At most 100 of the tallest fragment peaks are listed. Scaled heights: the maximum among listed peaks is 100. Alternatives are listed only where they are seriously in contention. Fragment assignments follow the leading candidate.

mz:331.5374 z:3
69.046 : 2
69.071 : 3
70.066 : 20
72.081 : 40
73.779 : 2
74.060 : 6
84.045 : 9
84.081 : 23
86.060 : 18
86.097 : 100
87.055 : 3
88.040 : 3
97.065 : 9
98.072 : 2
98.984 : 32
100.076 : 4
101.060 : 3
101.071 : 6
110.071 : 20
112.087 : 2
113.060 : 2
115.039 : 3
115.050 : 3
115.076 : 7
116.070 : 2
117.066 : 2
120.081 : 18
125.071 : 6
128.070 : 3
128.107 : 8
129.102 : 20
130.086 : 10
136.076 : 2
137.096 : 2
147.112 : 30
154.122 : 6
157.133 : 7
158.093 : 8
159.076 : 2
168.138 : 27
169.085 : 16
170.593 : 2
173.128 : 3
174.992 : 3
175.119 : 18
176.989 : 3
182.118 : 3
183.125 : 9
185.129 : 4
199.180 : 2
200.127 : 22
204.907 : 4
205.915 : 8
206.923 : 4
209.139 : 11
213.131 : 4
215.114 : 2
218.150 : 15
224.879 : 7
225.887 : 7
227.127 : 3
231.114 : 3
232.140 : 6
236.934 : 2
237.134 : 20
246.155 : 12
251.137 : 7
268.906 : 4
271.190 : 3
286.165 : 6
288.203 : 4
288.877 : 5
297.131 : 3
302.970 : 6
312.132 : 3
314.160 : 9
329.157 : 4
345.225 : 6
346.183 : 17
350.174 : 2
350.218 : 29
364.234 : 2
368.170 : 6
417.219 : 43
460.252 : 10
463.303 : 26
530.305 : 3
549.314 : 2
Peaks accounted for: y1 +R = 175.119; y2 +G = 232.140; y3 +N = 346.183; y4 +A = 417.219; y5 +L = 530.305; b2 +HV = 237.134; b3 +I = 350.218; b4 +L = 463.303; y1-NH3 = 158.093; y2-NH3 = 215.114; y3-NH3 = 329.157; a2 = 209.139; internal LA-CO = 157.133; internal LA = 185.129; immonium V = 72.081; immonium L/I = 86.097; immonium N = 87.055; immonium H = 110.071; immonium R-NH3 = 112.087
What it could be:
  HVILLANGR (prob. 99%)
Formula: C44H77N15O11
Error: -2.3 ppm
Intensity explained: 42%
Backbone bonds with an ion: 7 of 8
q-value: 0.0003
Protein's organism: Saccharomyces cerevisiae
Measured neutral mass: 991.590 Da
Residues whose order the peaks leave open: H1-V2

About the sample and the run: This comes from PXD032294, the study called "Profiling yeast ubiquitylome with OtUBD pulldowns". Organism of origin: Saccharomyces cerevisiae. Conditions of this sample: material: whole cell lysate, affinity pulldown eluate; medium: YPD; time: mid-exponential phase. Enzyme used for proteolysis: trypsin. The spectra were recorded on Q Exactive.